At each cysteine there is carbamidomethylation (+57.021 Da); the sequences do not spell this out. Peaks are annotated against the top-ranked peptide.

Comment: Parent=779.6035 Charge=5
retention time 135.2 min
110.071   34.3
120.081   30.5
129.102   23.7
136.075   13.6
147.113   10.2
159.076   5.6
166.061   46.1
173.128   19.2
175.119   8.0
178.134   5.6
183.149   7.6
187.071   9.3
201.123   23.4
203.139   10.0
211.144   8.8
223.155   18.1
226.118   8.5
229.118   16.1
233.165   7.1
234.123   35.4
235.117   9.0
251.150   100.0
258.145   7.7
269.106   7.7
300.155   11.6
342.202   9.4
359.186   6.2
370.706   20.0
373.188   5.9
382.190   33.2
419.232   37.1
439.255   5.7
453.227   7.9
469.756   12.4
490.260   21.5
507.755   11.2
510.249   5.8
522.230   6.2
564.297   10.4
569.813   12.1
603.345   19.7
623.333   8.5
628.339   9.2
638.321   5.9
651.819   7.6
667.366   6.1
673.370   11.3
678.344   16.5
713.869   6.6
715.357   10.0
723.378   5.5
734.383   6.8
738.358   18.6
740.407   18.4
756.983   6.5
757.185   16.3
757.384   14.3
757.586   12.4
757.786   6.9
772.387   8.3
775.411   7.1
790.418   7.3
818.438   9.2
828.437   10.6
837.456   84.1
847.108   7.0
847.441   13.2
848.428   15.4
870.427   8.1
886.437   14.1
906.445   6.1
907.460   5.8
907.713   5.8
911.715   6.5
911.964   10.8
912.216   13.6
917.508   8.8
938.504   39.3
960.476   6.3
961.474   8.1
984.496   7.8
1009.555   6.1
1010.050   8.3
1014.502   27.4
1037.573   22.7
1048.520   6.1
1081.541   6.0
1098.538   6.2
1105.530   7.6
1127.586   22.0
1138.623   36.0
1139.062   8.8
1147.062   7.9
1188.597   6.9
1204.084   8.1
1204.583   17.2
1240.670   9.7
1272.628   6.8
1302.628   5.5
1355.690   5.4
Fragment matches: H immonium = 110.071, F immonium = 120.081, y1-H2O = 129.102, y1 = 147.113, internal-VT-CO = 173.128, internal-PL-CO = 183.149, internal-VT = 201.123, internal-PL = 211.144, a2 = 223.155, internal-ID = 229.118, internal-HP = 235.117, b2 = 251.150, internal-KE = 258.145, internal-HM = 269.106, internal-LLD = 342.202, y7 2+ = 370.706, internal-MAGI = 373.188, b3 = 382.190, y8 2+ = 419.232, internal-PLLD = 439.255, b4 = 453.227, y9 2+ = 469.756, y5 = 490.260, b5 = 510.249, internal-PATDH = 522.230, y11 2+ = 569.813, y6 = 603.345, b6 = 623.333, y13-H2O 2+ = 667.366, y19 3+ = 673.370, b12 2+ = 678.344, y7-NH3 = 723.378, b7 = 738.358, y7 = 740.407, y35 5+ = 756.983, y35 5+ 13C = 757.185, y35 5+ 13C2 = 757.384, y35 5+ 13C3 = 757.586, b21 3+ = 772.387, y15 2+ = 790.418, y8 = 837.456, y24 3+ = 847.108, y24 3+ 13C = 847.441, b23 3+ = 848.428, b16 2+ = 870.427, b24 3+ = 886.437, y9 = 938.504, b9 = 984.496, y19 2+ = 1009.555, y19 2+ 13C = 1010.050, y10 = 1037.573, b10 = 1098.538, y11 = 1138.623
Possible sequences:
1) IHMAGIDVFNKEPATDHPLLDLDNVTVTPHLGANTK: 0.99
Mods: none; Error: +0.8 ppm; Explained intensity: 66%; Bonds covered: 23 of 35; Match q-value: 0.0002; Neutral mass: 3892.981 Da

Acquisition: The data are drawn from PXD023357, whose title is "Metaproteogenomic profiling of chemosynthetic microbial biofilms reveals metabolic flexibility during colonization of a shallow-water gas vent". Experimental condition: organism: microbial mat metagenome (Epsilon- and Gammaproteobacteria); material: filamentous microbial biofilm; setting: shallow-water marine gas vent, about 3 m depth; extract: total protein, Laemmli buffer and urea, in-gel trypsin digest; method: label-free nanoLC-MS/MS, C18, Q Exactive HF, data-dependent acquisition. The enzyme used for digestion was trypsin.